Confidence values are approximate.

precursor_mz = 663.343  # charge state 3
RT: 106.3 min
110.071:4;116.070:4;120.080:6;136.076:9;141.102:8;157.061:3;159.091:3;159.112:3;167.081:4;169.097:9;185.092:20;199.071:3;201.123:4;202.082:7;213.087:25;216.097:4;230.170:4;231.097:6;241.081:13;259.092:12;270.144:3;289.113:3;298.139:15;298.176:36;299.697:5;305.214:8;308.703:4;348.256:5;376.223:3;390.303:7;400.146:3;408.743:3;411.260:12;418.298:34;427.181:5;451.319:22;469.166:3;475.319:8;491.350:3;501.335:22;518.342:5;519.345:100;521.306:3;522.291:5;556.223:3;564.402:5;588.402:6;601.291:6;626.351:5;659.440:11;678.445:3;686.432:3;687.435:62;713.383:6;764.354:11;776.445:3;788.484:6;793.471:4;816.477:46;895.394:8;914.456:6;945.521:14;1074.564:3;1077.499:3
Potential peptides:
1) [+304.2071]-LTPAEEESNSSQLLS[-18.0106]P (confidence 0.90)
Chemical formula: C79[13C]7H139N19[15N]2O32 | Theoretical neutral mass: 1987.0071 Da | From protein: Metaxin (Mtx3, A0ABK0LPS2) | Taxon: Rattus norvegicus | Stretches of unproven order: P3-A4, S8-N9, S11-Q12
Assignments:
y1 116.070
int(PA-CO) 141.102
y2-H2O 167.081
int(PA) 169.097
y2 185.092
int(SN) 202.082
int(SQ) 216.097
int(EE-CO) 231.097
int(EE-H2O) 241.081
int(EE) 259.092
int(TPA) 270.144
int(SNS) 289.113
int(PAE) 298.139
y3 298.176
intact tag 305.214
a1 390.303
y4 411.260
b1 418.298
int(PAEE) 427.181
a2 491.350
b2-H2O 501.335
b2 519.345
y5-H2O 521.306
y5-NH3 522.291
int(PAEEE) 556.223
a3 588.402
y6 626.351
a4 659.440
b4 687.435
y7 713.383
a5 788.484
b5 816.477
y9 914.456
b6 945.521
b7 1074.564

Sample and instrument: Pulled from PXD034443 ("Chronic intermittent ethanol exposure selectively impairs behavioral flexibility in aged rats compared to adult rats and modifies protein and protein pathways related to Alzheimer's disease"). The specimen is from Rattus norvegicus. Experimental condition: material: hippocampus; time: aged (70 weeks old at start); extract: phosphopeptide enrichment; tmt mix: ethanol gavage and water gavage rats; fraction: 4. Peptides were produced with trypsin as the protease. Spectra were acquired on Q Exactive HF.